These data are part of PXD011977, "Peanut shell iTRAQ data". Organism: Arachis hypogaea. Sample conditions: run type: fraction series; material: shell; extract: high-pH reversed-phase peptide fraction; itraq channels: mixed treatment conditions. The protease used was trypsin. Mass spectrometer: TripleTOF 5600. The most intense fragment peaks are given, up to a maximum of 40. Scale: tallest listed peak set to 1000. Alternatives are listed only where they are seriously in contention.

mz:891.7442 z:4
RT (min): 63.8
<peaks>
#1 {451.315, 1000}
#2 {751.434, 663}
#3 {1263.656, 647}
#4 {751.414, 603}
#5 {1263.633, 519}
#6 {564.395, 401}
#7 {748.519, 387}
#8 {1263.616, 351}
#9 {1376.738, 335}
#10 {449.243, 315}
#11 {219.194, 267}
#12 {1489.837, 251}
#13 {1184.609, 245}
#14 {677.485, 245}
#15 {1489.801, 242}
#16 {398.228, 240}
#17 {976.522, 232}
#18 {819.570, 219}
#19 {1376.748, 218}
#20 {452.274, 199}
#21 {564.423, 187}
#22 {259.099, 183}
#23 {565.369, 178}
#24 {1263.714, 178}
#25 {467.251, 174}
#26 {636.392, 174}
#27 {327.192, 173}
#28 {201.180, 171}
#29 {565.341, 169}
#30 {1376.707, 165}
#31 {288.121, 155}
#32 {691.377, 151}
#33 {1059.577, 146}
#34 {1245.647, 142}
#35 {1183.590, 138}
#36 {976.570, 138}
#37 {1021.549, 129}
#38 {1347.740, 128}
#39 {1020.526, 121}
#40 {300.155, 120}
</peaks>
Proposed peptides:
1) [+304.2054]-FIADPQTEGIILIGEIGGTAEEDAAALIK[+304.2054] | firm
Elemental formula: C146[13C]14H263N37[15N]2O51
Calculated monoisotopic mass: 3562.9596 Da
Precursor error: -3.3 ppm
Intensity explained: 53%
Backbone bonds with an ion: 14 of 28
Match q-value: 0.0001
Residues whose order the peaks leave open: P5-Q6, T7-G9, L12-A20, E21-A24
Identified fragments:
ion	m/z
internal-TEG	288.121
internal-IAD	300.155
y1	451.315
b1	452.274
y2	564.395
b2	565.369
b3	636.392
y3	677.485
y4	748.519
b4	751.434
y5	819.570
b6	976.522
b7-H2O	1059.577
b9-H2O	1245.647
b9	1263.656
y9	1263.714
b10	1376.738
b11	1489.837